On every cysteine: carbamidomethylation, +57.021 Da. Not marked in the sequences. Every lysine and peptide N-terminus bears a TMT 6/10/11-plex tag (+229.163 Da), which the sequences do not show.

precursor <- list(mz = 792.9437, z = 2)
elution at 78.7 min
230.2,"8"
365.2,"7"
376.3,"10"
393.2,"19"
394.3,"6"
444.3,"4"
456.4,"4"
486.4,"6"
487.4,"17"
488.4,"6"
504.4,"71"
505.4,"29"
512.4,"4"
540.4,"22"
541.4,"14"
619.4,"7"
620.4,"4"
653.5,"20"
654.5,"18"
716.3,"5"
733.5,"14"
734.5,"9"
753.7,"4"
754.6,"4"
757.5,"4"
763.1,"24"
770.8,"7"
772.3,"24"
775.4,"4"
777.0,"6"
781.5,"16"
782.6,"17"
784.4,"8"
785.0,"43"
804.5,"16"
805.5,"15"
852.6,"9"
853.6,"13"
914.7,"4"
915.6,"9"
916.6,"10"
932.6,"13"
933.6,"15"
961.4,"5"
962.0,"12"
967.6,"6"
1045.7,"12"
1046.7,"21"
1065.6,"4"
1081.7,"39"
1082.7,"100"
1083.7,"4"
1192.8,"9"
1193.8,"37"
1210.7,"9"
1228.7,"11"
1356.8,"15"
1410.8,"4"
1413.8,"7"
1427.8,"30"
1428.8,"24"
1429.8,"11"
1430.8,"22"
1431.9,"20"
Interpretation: YFLQANDQK (99%)
Chemical formula: C67[13C]8H115N15[15N]2O20
Calculated mass: 1583.8713 Da
Mass error: +1.0 ppm
Matched intensity: 38%
Backbone bonds with an ion: 8 of 8
From protein: Pleckstrin homology domain-containing family A member 2 (PLEKHA2, Q9HB19)
Location: 91-99
Stretches of unproven order: none
Annotation:
376.3: y1+
504.4: y2+
619.4: y3+
733.5: y4+
804.5: y5+
932.6: y6+
1045.7: y7+
1192.8: y8+
393.2: b1+
540.4: b2+
653.5: b3+
781.5: b4+
852.6: b5+
1081.7: b7+
486.4: y2-H2O+
487.4: y2-NH3+
914.7: y6-H2O+
915.6: y6-NH3+
365.2: a1+
512.4: a2+
784.4: precursor-H2O++
394.3: b1+ isotope
488.4: y2-NH3+ isotope
505.4: y2+ isotope

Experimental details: The sample derives from Homo sapiens. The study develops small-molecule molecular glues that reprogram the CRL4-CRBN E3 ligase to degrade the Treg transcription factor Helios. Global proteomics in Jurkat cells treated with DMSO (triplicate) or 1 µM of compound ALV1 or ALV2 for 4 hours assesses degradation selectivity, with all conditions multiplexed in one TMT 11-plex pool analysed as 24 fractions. Sample conditions: run type: fraction series; strain: Jurkat; material: cells; health: T-cell acute lymphoblastic leukemia cell line; time: 4 hours; tmt channels: vehicle (DMSO) x3, ALV1 1 µM, ALV2 1 µM; fraction: 16. Proteolysis: trypsin. How were the spectra acquired? On Orbitrap Fusion Lumos, using CID. Fragment tolerance: 0.5 m/z.